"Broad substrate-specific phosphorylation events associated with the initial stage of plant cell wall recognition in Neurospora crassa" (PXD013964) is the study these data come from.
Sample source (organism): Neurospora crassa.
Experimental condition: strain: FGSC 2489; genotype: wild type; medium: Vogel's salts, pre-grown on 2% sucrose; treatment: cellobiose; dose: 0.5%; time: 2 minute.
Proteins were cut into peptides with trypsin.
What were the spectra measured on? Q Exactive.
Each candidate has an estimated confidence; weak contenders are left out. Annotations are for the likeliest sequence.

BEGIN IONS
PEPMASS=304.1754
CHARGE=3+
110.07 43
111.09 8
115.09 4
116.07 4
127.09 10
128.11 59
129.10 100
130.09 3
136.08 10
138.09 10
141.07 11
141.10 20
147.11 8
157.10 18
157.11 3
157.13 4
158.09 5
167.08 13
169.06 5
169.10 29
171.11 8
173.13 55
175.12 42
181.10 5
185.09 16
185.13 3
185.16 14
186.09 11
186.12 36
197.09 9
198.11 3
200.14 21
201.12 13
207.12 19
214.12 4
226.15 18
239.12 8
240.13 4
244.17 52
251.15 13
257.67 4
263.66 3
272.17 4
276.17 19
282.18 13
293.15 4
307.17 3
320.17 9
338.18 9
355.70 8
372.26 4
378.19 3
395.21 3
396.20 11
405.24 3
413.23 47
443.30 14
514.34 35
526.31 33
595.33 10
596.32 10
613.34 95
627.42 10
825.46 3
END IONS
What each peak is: immonium H = 110.07; y1-H2O = 157.11; y1-NH3 = 158.09; a2 = 173.13; y1 = 175.12; y3-H2O(2+) = 198.11; b2 = 201.12; y3(2+) = 207.12; y4(2+) = 263.66; y2 = 276.17; y5(2+) = 307.17; int SLH-H2O = 320.17; int SLH = 338.18; y6(2+) = 355.70; y3-H2O = 395.21; y3-NH3 = 396.20; y3 = 413.23; y4 = 526.31; y5-H2O = 595.33; y5-NH3 = 596.32; y5 = 613.34
Assignment: VTPSLHTR - 0.99
Mods: none; Calculated monoisotopic mass: 909.5032 Da; Mass error: +1.3 ppm; Intensity explained: 41%; Protein: phenylalanine--tRNA ligase (NCU08888, Q1K6A2); Location: 290-297; Species: Neurospora crassa; Precursor neutral mass: 909.504 Da; Residues whose order the peaks leave open: V1-T2